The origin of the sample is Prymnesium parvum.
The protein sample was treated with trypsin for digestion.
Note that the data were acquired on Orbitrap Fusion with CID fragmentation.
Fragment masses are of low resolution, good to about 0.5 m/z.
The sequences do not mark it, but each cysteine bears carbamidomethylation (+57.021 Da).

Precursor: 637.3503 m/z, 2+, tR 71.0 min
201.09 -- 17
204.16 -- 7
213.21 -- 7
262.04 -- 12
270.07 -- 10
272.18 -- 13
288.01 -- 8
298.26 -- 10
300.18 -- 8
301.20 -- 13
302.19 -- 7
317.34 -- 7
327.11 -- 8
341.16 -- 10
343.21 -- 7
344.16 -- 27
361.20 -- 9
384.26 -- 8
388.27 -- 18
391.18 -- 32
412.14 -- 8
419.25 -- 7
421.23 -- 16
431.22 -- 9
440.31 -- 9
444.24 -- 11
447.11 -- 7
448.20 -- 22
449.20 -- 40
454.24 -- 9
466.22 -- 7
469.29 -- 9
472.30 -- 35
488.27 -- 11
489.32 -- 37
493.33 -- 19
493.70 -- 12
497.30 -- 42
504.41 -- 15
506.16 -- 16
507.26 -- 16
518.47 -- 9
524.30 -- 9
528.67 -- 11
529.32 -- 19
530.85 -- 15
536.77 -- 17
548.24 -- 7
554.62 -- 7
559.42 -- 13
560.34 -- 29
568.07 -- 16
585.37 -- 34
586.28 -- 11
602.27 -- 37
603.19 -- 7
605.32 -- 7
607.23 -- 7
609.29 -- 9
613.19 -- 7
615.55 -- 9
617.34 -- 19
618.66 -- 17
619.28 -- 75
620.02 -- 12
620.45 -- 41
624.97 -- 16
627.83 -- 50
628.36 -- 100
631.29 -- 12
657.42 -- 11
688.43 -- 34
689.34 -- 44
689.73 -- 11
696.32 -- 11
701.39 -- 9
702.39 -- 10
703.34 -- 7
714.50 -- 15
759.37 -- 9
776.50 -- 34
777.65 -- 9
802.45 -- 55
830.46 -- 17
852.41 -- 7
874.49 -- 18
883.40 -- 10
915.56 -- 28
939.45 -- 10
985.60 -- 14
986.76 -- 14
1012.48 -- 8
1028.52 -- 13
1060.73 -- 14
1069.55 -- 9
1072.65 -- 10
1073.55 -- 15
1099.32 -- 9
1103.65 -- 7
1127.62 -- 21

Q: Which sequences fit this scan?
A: AESALIEATAAVK - confident, 99%

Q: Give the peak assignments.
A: y3 (317.34), y4 (388.27), y5 (489.32), y6 (560.34), y7 (689.34), y8 (802.45), y9 (915.56), y11 (1073.55), y12^2 (602.27), b2 (201.09), b3 (288.01), b5 (472.30), b6 (585.37), b11 (1028.52), b12 (1127.62), y3-NH3 (300.18), b3-H2O (270.07), b4-H2O (341.16), b5-H2O (454.24), b7-H2O (696.32), b10-H2O (939.45), a5 (444.24), prec-H2O^2 (628.36), b6 M+1 (586.28)

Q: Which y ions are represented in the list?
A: y3, y4, y5, y6, y7, y8, y9, y11 and y12.

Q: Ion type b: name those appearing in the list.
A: b2, b3, b5, b6, b11 and b12.